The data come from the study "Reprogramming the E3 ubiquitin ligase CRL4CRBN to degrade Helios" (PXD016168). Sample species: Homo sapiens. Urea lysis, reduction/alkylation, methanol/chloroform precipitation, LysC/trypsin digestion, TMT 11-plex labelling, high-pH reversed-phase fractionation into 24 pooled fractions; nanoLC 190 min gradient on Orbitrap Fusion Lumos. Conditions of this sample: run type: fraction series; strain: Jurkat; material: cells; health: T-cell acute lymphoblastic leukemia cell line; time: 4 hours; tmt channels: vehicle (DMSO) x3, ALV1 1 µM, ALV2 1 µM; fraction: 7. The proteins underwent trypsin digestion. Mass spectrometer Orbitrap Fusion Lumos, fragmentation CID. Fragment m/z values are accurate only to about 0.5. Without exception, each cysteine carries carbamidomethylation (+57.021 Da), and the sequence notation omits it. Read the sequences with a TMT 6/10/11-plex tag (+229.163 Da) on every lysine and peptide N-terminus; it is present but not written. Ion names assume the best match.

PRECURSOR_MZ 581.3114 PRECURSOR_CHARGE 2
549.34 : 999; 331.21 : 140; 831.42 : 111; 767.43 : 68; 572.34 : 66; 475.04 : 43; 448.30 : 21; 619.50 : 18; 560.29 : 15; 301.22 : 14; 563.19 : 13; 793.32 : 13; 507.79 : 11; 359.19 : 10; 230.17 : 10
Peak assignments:
359.19: b1 +E
831.42: b5
331.21: y3 or a1
572.34: precursor-18(2+)
Proposed peptide: ELM[Oxidation]PDVGR (90%)
PTMs: oxidation on M3; Molecular formula: C46[13C]4H85N12[15N]O16S; Monoisotopic mass: 1160.6062 Da; Matched intensity: 21%; Bonds covered: 2 of 7; Protein: Probable E3 ubiquitin-protein ligase HERC4 (HERC4, Q5GLZ8); Observed mass: 1160.608 Da; Residues whose order the peaks leave open: L2-D5, V6-R8